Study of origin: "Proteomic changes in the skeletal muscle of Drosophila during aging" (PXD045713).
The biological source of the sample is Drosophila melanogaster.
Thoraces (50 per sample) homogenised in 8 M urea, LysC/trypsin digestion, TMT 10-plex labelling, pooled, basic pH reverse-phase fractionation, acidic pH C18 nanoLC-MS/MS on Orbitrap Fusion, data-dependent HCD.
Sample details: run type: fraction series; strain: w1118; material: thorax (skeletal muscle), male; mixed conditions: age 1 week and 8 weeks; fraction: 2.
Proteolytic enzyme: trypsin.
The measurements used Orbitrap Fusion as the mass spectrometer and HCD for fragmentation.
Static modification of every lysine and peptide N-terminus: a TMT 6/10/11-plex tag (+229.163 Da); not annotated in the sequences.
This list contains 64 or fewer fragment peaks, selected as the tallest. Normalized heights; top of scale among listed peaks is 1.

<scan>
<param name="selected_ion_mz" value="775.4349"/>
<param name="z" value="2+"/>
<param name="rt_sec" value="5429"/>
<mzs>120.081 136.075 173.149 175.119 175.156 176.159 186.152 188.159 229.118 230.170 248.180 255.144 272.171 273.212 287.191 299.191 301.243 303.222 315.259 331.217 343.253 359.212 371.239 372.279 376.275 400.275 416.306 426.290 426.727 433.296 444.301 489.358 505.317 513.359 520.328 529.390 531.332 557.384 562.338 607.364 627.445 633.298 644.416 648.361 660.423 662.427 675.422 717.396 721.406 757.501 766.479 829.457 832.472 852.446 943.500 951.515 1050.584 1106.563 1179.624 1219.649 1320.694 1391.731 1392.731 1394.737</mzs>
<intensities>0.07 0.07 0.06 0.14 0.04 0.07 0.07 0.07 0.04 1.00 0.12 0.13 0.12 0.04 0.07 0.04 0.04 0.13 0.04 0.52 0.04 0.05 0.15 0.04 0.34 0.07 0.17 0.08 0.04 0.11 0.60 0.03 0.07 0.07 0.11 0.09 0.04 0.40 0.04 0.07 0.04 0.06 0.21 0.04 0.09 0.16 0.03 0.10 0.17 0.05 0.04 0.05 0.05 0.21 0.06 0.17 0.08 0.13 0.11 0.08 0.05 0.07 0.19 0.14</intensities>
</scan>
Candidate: TIYNMVVEVPR (0.99)
Elemental formula: C67[13C]4H117N16[15N]O19S; Precursor mass error: +1.0 ppm; Share of listed intensity explained: 54%; Observed mass: 1548.855 Da; Order not fixed by the main ion series: none
Marked peaks:
ion	m/z
whole tag	230.170
b(2)	444.301
b(1)	331.217
b(5)	852.446
b(4)	721.406
a(2)	416.306
b(6)	951.515
y(3)	371.239
y(1)	175.119
a(1)	303.222
y(9)	1106.563
y(2)-NH3	255.144
y(2)	272.171
b(8)	1179.624
y(10)	1219.649
b(7)	1050.584
b(2)-H2O	426.290
imm. Y	136.075
b(3)	607.364
y(8)	943.500
y(7)	829.457
int VE	229.118